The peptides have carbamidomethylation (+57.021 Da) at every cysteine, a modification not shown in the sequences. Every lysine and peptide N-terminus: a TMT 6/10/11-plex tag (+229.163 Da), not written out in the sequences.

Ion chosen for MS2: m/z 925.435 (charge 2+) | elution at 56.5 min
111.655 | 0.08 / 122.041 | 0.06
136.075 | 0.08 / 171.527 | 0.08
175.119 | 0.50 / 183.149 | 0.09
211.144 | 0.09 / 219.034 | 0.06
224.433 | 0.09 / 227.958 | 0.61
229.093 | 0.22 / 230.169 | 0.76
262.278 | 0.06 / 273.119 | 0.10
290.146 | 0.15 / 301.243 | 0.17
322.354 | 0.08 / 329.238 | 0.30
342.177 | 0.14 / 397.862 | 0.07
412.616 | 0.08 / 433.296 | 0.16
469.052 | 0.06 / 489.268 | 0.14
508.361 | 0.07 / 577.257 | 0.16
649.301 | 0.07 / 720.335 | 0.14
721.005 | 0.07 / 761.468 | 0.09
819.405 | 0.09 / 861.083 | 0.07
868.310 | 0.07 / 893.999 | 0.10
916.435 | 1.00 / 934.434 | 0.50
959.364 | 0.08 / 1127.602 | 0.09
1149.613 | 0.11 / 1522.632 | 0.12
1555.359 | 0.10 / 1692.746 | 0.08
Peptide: VCCAVDPIESAEDR (confident)
PTMs: only the fixed ones; Theoretical neutral mass: 1848.8549 Da; Matched intensity: 59%; Backbone bonds with an ion: 9 of 13; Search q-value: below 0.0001; From protein: Protein purity of essence (poe, Q9VLT5); Residues whose order the peaks leave open: P7-E9, S10-E12
What each peak is: y1 at 175.119, internal PI-28 at 183.149, internal PI at 211.144, tag ion at 230.169, y2-17 at 273.119, y2 at 290.146, a1 at 301.243, b1 at 329.238, b2 at 489.268, y5 at 577.257, b3 at 649.301, b4 at 720.335, b5 at 819.405, y8 at 916.435, b6 at 934.434

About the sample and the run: Sample source (organism): Drosophila melanogaster. Sample conditions: material: embryos; time: 18-24 h after egg laying; extract: anti-HA immunoprecipitation; mixed conditions: BRWD3-HA IP and Oregon-R control IP, 3 replicates each. Digest: trypsin. Instrument = Orbitrap Fusion; fragmentation = HCD.